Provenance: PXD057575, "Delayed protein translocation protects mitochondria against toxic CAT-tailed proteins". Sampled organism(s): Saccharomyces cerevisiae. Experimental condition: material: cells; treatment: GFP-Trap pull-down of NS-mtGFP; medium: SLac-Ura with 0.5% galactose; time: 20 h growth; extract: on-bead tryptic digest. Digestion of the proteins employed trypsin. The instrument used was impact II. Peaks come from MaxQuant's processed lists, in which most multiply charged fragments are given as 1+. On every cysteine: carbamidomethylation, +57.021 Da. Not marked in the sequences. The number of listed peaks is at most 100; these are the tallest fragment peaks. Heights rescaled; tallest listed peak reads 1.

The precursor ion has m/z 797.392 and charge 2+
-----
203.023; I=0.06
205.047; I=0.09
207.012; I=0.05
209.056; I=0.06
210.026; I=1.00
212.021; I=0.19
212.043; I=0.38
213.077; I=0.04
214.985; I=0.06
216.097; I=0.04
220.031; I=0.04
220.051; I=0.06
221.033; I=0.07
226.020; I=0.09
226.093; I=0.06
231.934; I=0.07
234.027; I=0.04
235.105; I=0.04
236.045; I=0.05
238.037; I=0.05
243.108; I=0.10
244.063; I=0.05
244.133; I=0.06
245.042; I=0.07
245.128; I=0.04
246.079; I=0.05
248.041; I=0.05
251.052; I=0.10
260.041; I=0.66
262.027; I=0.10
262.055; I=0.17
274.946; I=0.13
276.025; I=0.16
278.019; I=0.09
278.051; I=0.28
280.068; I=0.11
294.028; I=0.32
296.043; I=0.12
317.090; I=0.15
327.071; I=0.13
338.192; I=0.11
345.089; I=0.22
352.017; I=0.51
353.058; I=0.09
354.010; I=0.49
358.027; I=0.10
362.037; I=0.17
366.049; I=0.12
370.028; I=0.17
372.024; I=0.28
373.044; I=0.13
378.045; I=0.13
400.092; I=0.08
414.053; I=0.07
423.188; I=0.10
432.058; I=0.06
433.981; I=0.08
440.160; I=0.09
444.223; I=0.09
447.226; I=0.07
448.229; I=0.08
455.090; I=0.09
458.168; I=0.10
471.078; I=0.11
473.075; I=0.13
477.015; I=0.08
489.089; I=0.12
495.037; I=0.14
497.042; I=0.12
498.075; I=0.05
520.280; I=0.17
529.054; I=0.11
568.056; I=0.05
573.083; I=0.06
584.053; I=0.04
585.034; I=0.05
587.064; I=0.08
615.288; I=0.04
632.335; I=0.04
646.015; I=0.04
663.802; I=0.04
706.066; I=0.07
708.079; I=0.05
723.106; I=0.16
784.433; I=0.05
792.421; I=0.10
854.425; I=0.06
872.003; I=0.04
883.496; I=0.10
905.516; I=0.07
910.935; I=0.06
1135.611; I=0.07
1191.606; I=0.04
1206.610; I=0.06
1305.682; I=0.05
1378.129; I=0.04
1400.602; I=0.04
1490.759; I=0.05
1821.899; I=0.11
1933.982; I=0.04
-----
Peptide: NQSEETLVELEFR
How sure: fairly high
Calculated mass: 1592.7682 Da; Intensity explained: 3%; Backbone bonds with an ion: 4 of 12; From protein: Uncharacterized protein YGL117W (YGL117W, P53133); Position in protein: 221-233; Taxon: Saccharomyces cerevisiae; Precursor neutral mass: 1592.769 Da
Peak assignments: 792.421 = y6 | 905.516 = y7 | 1135.611 = y9 | 243.108 = b2